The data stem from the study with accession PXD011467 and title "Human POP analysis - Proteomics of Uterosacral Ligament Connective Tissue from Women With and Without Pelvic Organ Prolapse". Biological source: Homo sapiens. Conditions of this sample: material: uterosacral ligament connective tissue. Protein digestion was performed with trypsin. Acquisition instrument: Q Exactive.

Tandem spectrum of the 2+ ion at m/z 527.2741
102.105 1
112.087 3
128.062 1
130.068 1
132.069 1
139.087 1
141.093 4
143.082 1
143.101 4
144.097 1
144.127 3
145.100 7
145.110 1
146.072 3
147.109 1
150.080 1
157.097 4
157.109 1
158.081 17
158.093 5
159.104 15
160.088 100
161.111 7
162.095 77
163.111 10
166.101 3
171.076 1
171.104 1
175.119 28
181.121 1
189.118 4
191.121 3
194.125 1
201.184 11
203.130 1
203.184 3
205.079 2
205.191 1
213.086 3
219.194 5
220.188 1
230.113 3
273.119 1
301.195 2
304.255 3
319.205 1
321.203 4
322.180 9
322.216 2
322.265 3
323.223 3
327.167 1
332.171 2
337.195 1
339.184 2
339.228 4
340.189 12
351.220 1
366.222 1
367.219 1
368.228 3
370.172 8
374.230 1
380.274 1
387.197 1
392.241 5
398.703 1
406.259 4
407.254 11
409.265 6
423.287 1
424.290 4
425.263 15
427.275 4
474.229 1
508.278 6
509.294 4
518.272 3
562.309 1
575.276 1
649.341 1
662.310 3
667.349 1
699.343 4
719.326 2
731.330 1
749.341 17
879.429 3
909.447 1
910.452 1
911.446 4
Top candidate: (itraq8)-SSTSPDR (confidence 90%)
Modifications: an iTRAQ 8-plex tag on the N-terminus; Chemical formula: C35[13C]7H72N13[15N]O17; Precursor error: -6.5 ppm; Explained intensity: 13%; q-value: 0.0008; Protein: Alpha-1B-glycoprotein (A1BG, P04217); Protein positions: 255-261; Taxon: Homo sapiens; Measured neutral mass: 1052.534 Da; Order not shown by the fragments: P5-D6
Ion assignments: imm. R-NH3 (112.09) | y1-H2O+ (157.11) | y1-NH3+ (158.09) | y1+ (175.12) | y2-NH3+ (273.12) | y3-NH3+ (370.17) | y3+ (387.20) | b1+ (392.24) | y4+ (474.23) | parent-H2O++ (518.27) | b3-H2O+ (562.31) | y5+ (575.28) | b4-H2O+ (649.34) | y6+ (662.31) | b4+ (667.35) | b6+ (879.43)